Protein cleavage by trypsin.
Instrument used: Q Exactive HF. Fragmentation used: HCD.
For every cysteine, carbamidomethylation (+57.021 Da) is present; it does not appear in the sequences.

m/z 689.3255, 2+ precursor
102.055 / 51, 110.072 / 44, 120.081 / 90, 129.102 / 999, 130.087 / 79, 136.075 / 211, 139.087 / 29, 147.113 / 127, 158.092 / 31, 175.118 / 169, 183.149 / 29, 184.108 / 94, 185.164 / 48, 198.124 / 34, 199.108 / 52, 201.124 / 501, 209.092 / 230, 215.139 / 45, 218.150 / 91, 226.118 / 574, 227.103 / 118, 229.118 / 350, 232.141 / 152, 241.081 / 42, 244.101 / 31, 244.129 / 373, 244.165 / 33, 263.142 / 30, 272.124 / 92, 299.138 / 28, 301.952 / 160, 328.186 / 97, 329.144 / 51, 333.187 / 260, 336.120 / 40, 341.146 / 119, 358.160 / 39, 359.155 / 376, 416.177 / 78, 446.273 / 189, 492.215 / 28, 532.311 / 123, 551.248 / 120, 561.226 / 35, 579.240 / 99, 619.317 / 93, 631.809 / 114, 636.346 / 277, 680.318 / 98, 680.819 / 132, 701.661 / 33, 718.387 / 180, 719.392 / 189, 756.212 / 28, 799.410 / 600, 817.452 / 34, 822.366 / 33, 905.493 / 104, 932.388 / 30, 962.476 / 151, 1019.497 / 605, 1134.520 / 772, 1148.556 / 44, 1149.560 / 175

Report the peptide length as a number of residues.
Peptide length = 11 residues.

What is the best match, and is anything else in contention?
DKDGYYW[Trp->Kynurenin]LTGR
Match confidence: 0.90

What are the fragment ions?
y1 (175.118); y2 (232.141); y3 (333.187); y4 (446.273); y5 (636.346); y6 (799.410); y7 (962.476); y8 (1019.497); y9 (1134.520); y10^2+ (631.809); b2 (244.129); b3 (359.155); b4 (416.177); b5 (579.240); y1-17 (158.092); y5-17 (619.317); b2-18 (226.118); b2-17 (227.103); b3-18 (341.146); b5-18 (561.226); a5 (551.248); prec-18^2+ (680.318); internal LT (215.139); internal DGY (336.120); Imm-Y (136.075); prec-18^2+ M+1 (680.819)

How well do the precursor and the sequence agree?
The error is +0.3 ppm, given a calculated m/z of 689.3253.